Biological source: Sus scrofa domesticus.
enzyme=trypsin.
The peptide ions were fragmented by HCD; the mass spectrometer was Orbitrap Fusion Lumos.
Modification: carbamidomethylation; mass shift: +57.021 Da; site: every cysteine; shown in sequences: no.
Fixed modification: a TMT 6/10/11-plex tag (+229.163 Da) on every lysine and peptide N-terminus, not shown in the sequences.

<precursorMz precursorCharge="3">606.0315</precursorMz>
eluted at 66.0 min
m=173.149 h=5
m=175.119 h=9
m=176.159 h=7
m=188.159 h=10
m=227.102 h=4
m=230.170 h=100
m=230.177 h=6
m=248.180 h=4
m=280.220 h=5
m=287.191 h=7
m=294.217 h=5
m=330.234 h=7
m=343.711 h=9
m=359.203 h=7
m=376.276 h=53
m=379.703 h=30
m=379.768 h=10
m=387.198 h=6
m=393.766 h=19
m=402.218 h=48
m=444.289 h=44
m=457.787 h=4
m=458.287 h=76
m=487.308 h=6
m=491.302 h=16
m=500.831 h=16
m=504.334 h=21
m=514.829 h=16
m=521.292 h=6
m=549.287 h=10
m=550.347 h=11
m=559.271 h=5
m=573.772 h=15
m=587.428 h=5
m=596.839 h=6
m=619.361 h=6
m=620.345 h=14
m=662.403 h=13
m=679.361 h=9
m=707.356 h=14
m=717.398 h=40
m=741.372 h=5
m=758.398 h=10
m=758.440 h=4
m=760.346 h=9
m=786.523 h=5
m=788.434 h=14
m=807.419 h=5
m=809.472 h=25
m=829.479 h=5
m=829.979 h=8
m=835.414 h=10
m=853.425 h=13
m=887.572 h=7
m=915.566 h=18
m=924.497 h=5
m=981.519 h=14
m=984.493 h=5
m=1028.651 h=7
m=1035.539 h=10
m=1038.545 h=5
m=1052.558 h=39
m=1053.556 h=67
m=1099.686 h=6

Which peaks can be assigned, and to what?
y(1)	376.276
y(2)	491.302
y(3)	620.345
y(4)	717.398
y(4)++	359.203
y(5)	788.434
b(1)	587.428
b(1)++	294.217
b(3)	786.523
b(3)++	393.766
b(4)	915.566
b(4)++	458.287
b(5)	1028.651
b(5)++	514.829
b(6)	1099.686
b(6)++	550.347
a(4)	887.572
whole tag	230.170

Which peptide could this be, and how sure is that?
{"KAQEIAPEDK": "99%"}
Likely also present: GDFGTQK (2+), giving b(2) 402.218, y(2) 504.334, b(3) 549.287, y(4) 662.403, b(5) 707.356, y(5) 809.472, b(6) 835.414, y(6) 924.497